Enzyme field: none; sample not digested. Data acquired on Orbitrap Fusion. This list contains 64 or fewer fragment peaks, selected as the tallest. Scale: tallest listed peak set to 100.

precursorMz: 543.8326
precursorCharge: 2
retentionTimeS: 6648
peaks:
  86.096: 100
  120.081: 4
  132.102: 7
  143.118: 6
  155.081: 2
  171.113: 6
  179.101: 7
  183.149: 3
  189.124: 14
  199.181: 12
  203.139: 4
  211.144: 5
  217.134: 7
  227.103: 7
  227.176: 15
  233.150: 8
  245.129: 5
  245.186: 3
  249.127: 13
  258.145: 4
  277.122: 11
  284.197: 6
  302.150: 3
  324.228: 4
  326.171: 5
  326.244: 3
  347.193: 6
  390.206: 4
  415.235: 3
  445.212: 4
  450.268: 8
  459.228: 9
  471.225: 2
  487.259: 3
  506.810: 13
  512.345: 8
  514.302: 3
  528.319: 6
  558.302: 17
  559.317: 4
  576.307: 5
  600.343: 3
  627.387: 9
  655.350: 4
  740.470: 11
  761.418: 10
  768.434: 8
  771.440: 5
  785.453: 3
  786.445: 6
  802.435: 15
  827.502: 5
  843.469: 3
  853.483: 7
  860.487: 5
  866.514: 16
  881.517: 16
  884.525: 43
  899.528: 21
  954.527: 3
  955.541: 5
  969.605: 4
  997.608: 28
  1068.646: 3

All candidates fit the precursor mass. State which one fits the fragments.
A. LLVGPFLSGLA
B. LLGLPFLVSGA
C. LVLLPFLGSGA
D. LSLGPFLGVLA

A, sequence LLVGPFLSGLA. Looking at matched b and y ions, we get 11 for A, 4 for B, 3 for C and 4 for D.

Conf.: very high, 99%
Fragment assignments: 203.139 y2 | 347.193 y4 | 761.418 y8 | 860.487 y9 | 227.176 b2 | 326.244 b3 | 627.387 b6 | 740.470 b7 | 827.502 b8 | 884.525 b9 | 997.608 b10 | 866.514 b9-H2O | 199.181 a2 | 143.118 int. GL-CO | 155.081 int. GP | 171.113 int. GL | 217.134 int. PF-CO | 245.129 int. PF | 258.145 int. LSG | 302.150 int. GPF | 415.235 int. GPFL | 86.096 immonium L/I | 120.081 immonium F